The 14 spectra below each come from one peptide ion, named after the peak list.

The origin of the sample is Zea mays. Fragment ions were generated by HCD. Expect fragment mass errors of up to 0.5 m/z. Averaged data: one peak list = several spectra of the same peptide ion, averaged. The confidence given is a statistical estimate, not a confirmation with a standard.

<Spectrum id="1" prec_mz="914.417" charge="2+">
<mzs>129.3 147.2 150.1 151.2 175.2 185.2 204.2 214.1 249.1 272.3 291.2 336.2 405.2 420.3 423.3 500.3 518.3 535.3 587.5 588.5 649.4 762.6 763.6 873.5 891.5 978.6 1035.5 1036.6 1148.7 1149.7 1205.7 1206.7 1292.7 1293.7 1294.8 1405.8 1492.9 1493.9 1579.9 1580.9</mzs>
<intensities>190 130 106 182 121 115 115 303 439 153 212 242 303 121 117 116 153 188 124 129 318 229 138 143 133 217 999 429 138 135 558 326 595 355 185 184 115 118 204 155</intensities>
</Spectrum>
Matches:
- TM(ox)SSLSGIGSELNDESGK (0.99)
Peaks accounted for: 147.2 -> y1, 204.2 -> y2, 291.2 -> y3, 420.3 -> y4, 535.3 -> y5, 649.4 -> y6, 762.6 -> y7, 891.5 -> y8, 978.6 -> y9, 1035.5 -> y10, 1148.7 -> y11, 1205.7 -> y12, 1292.7 -> y13, 1405.8 -> y14, 1492.9 -> y15, 1579.9 -> y16, 249.1 -> b2, 336.2 -> b3, 423.3 -> b4, 129.3 -> y1-H2O, 873.5 -> y8-H2O, 405.2 -> b4-H2O, 518.3 -> b5-H2O or y5-NH3, 763.6 -> y7 isotope, 1036.6 -> y10 isotope, 1206.7 -> y12 isotope, 1493.9 -> y15 isotope, 1580.9 -> y16 isotope

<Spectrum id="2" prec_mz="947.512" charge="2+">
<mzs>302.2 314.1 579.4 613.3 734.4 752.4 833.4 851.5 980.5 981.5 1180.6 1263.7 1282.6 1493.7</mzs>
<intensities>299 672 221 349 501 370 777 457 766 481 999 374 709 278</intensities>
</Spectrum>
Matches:
- VHTTLLSVEAETPDLVAV (0.90)
Peaks accounted for: 613.3 -> y6, 752.4 -> b7, 851.5 -> b8, 980.5 -> b9, 1180.6 -> b11, 1493.7 -> b14, 734.4 -> b7-H2O, 833.4 -> b8-H2O, 1263.7 -> b12-H2O, 981.5 -> b9 isotope

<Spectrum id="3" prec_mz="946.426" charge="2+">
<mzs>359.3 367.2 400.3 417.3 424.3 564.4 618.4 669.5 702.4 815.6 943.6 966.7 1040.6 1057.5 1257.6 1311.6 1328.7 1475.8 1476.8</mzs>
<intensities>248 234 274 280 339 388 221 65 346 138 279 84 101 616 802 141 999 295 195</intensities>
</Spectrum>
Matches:
- STNNFAEANELGYGGYGK (0.90)
Peaks accounted for: 367.2 -> y3, 424.3 -> y4, 943.6 -> y9, 1057.5 -> y10, 1257.6 -> y12, 1328.7 -> y13, 1475.8 -> y14, 417.3 -> b4, 564.4 -> b5, 1040.6 -> y10-NH3, 1311.6 -> y13-NH3, 400.3 -> b4-NH3, 618.4 -> b6-NH3, 1476.8 -> y14 isotope

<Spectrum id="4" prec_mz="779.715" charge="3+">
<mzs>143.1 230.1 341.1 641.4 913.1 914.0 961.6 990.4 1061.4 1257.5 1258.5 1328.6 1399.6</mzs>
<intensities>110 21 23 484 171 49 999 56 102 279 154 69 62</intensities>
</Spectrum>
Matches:
- VAASSPPEAQAAPVAEDEQGEKR (0.90)
Peaks accounted for: 990.4 -> y8, 1061.4 -> y9, 1257.5 -> y11, 1328.6 -> y12, 1399.6 -> y13, 913.1 -> y17++, 961.6 -> y18++, 641.4 -> y18+++, 143.1 -> a2, 1258.5 -> y11 isotope

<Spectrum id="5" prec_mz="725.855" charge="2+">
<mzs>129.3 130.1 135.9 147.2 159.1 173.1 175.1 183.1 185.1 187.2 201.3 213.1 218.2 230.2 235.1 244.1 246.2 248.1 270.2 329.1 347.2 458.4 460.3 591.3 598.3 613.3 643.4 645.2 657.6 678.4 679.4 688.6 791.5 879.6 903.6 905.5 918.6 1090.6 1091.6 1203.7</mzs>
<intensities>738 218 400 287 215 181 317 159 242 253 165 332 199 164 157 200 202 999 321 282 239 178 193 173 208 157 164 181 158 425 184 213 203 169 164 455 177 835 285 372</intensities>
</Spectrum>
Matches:
- SC(cam)IGQNLSMLEAK (0.99)
Peaks accounted for: 147.2 -> y1, 218.2 -> y2, 347.2 -> y3, 460.3 -> y4, 591.3 -> y5, 678.4 -> y6, 791.5 -> y7, 905.5 -> y8, 1090.6 -> y10, 1203.7 -> y11, 248.1 -> b2, 201.3 -> y2-NH3, 329.1 -> y3-H2O, 230.2 -> b2-H2O, 643.4 -> b6-NH3, 679.4 -> y6 isotope, 1091.6 -> y10 isotope

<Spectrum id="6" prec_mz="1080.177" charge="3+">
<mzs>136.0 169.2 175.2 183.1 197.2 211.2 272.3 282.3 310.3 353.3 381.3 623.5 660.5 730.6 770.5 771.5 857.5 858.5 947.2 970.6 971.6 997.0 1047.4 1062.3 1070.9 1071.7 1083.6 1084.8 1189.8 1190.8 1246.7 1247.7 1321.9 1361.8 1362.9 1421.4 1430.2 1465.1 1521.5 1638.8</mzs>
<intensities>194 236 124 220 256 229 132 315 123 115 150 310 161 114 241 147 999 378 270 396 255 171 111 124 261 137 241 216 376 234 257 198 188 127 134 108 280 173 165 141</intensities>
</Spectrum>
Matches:
- VPLASEGMTLVHSN(deam)YGGYDYLISFGGYNGR (0.90)
Peaks accounted for: 175.2 -> y1, 623.5 -> y6, 770.5 -> y7, 857.5 -> y8, 970.6 -> y9, 1083.6 -> y10, 1246.7 -> y11, 1361.8 -> y12, 1638.8 -> y15, 1321.9 -> y24++, 1465.1 -> y27++, 1047.4 -> y29+++, 197.2 -> b2, 310.3 -> b3, 381.3 -> b4, 997.0 -> b19++, 1062.3 -> y19-H2O++, 169.2 -> a2, 282.3 -> a3, 353.3 -> a4, 136.0 -> Y immonium, 771.5 -> y7 isotope, 858.5 -> y8 isotope, 971.6 -> y9 isotope, 1247.7 -> y11 isotope, 1362.9 -> y12 isotope

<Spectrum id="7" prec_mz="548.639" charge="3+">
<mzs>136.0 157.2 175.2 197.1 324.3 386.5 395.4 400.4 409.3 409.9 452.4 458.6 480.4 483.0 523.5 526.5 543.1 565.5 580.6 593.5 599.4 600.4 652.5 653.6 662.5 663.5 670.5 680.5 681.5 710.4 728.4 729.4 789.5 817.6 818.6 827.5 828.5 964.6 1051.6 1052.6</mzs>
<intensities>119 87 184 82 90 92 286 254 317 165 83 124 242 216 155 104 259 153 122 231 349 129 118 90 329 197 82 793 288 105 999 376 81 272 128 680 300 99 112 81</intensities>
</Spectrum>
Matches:
- RPLLISHVENFYR (0.99)
Peaks accounted for: 175.2 -> y1, 599.4 -> y4, 728.4 -> y5, 827.5 -> y6, 964.6 -> y7, 483.0 -> y7++, 1051.6 -> y8, 526.5 -> y8++, 480.4 -> b4, 593.5 -> b5, 680.5 -> b6, 817.6 -> b7, 409.3 -> b7++, 523.5 -> b9++, 580.6 -> b10++, 157.2 -> y1-H2O, 710.4 -> y5-H2O, 662.5 -> b6-H2O, 400.4 -> b7-H2O++, 452.4 -> a4, 565.5 -> a5, 543.1 -> precursor-H2O+++, 136.0 -> Y immonium, 600.4 -> y4 isotope, 681.5 -> b6 isotope, 729.4 -> y5 isotope, 818.6 -> b7 isotope, 828.5 -> y6 isotope, 1052.6 -> y8 isotope

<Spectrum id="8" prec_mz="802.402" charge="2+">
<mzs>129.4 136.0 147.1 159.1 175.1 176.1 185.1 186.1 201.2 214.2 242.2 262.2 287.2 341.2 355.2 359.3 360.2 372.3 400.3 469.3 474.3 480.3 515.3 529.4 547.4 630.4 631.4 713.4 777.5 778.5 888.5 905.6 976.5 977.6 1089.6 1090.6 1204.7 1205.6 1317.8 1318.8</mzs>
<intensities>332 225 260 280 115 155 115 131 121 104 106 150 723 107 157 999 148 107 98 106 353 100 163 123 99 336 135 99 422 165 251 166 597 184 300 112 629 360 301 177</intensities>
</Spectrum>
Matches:
- TGQIDLAQFGVDPDK (0.99)
Peaks accounted for: 147.1 -> y1, 262.2 -> y2, 359.3 -> y3, 474.3 -> y4, 630.4 -> y6, 777.5 -> y7, 905.6 -> y8, 976.5 -> y9, 1089.6 -> y10, 1204.7 -> y11, 1317.8 -> y12, 159.1 -> b2, 287.2 -> b3, 400.3 -> b4, 515.3 -> b5, 341.2 -> y3-H2O, 888.5 -> y8-NH3, 372.3 -> a4, 360.2 -> y3 isotope, 631.4 -> y6 isotope, 778.5 -> y7 isotope, 977.6 -> y9 isotope, 1090.6 -> y10 isotope, 1205.6 -> y11 isotope, 1318.8 -> y12 isotope

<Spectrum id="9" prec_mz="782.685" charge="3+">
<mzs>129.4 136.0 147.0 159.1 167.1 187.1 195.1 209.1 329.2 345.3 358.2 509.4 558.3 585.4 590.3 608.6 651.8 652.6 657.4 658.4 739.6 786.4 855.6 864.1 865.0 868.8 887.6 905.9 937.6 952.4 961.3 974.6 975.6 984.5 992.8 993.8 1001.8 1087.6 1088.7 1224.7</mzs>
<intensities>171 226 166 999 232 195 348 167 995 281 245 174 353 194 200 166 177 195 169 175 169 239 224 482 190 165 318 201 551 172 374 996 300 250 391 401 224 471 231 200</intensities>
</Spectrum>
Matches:
- TGWQM(ox)GNTTEHLSTEVNDGPR (0.99)
Peaks accounted for: 329.2 -> y3, 558.3 -> y5, 657.4 -> y6, 786.4 -> y7, 887.6 -> y8, 974.6 -> y9, 1087.6 -> y10, 1224.7 -> y11, 864.1 -> y16++, 937.6 -> y17++, 1001.8 -> y18++, 345.3 -> b3, 952.4 -> b17++, 975.6 -> y9 isotope, 1088.7 -> y10 isotope

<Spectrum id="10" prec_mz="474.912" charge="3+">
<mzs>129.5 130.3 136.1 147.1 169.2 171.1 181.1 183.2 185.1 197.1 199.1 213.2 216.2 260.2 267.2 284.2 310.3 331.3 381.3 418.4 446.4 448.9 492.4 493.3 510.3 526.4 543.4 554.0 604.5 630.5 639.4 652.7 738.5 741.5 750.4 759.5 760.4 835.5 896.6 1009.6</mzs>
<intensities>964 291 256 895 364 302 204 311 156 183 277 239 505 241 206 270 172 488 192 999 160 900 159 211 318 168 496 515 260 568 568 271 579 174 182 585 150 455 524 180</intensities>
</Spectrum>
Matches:
- TNTPLHESPDALK (0.99)
Peaks accounted for: 147.1 -> y1, 260.2 -> y2, 331.3 -> y3, 446.4 -> y4, 543.4 -> y5, 630.5 -> y6, 759.5 -> y7, 896.6 -> y8, 448.9 -> y8++, 1009.6 -> y9, 554.0 -> y10++, 604.5 -> y11++, 216.2 -> b2, 526.4 -> y5-NH3, 741.5 -> y7-H2O, 199.1 -> b2-NH3, 510.3 -> b5-NH3, 760.4 -> y7 isotope

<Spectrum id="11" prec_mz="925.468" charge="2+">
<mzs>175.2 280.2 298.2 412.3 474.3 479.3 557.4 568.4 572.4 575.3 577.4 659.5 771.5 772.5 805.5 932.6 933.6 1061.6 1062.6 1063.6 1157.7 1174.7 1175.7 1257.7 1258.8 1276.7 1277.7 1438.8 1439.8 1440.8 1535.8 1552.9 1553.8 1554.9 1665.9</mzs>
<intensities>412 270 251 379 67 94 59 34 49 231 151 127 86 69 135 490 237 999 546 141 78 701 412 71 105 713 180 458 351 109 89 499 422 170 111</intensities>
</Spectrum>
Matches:
- SPINYTIEQLNVTSDR (0.99)
Peaks accounted for: 175.2 -> y1, 577.4 -> y5, 932.6 -> y8, 1061.6 -> y9, 1174.7 -> y10, 1438.8 -> y12, 1552.9 -> y13, 1665.9 -> y14, 298.2 -> b3, 412.3 -> b4, 575.3 -> b5, 1157.7 -> y10-NH3, 1257.7 -> y11-H2O, 1258.8 -> y11-NH3, 1535.8 -> y13-NH3, 280.2 -> b3-H2O, 557.4 -> b5-H2O, 659.5 -> b6-NH3, 771.5 -> b7-H2O, 933.6 -> y8 isotope, 1062.6 -> y9 isotope, 1175.7 -> y10 isotope, 1439.8 -> y12 isotope, 1553.8 -> y13 isotope

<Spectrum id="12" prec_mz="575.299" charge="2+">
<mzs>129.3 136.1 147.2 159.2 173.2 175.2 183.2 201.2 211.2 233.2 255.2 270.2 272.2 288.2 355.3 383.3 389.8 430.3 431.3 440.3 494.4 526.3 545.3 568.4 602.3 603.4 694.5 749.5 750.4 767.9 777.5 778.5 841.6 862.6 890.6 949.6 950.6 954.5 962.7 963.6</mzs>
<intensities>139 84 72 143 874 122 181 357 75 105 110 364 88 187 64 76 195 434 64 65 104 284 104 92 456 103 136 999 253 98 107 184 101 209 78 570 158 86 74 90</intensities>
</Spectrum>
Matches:
- SLSIFGDSAPR (0.99)
Peaks accounted for: 175.2 -> y1, 272.2 -> y2, 430.3 -> y4, 545.3 -> y5, 602.3 -> y6, 749.5 -> y7, 862.6 -> y8, 949.6 -> y9, 201.2 -> b2, 288.2 -> b3, 255.2 -> y2-NH3, 183.2 -> b2-H2O, 270.2 -> b3-H2O, 383.3 -> b4-H2O, 173.2 -> a2, 431.3 -> y4 isotope, 603.4 -> y6 isotope, 750.4 -> y7 isotope, 950.6 -> y9 isotope

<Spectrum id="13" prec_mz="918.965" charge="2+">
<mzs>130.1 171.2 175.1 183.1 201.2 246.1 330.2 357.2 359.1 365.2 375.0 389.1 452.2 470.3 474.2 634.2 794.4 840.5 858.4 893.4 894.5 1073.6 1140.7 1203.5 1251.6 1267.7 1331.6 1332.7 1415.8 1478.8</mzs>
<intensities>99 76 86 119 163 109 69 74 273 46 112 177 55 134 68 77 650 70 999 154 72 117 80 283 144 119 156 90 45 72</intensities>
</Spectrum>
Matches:
- SAVTFQMDVPATM(ox)PVVK (0.90)
Peaks accounted for: 246.1 -> y2, 858.4 -> y8, 1203.5 -> y11, 1331.6 -> y12, 1478.8 -> y13, 359.1 -> b4, 634.2 -> b6, 840.5 -> y8-H2O, 470.3 -> y9-H2O++, 1332.7 -> y12 isotope

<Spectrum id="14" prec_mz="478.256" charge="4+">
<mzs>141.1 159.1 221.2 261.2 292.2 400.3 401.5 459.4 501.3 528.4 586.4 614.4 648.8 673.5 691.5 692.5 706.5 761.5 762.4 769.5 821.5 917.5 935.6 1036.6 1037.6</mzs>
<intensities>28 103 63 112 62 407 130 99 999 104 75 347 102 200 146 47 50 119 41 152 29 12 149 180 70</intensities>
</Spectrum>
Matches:
- SRQEIFLTDEYKPVGK (0.99)
Peaks accounted for: 400.3 -> y4, 528.4 -> y5, 691.5 -> y6, 935.6 -> y8, 1036.6 -> y9, 648.8 -> y11++, 501.3 -> b4, 614.4 -> b5, 761.5 -> b6, 673.5 -> y6-H2O, 917.5 -> y8-H2O, 459.4 -> y8-H2O++, 586.4 -> a5, 401.5 -> y4 isotope, 692.5 -> y6 isotope, 762.4 -> b6 isotope, 1037.6 -> y9 isotope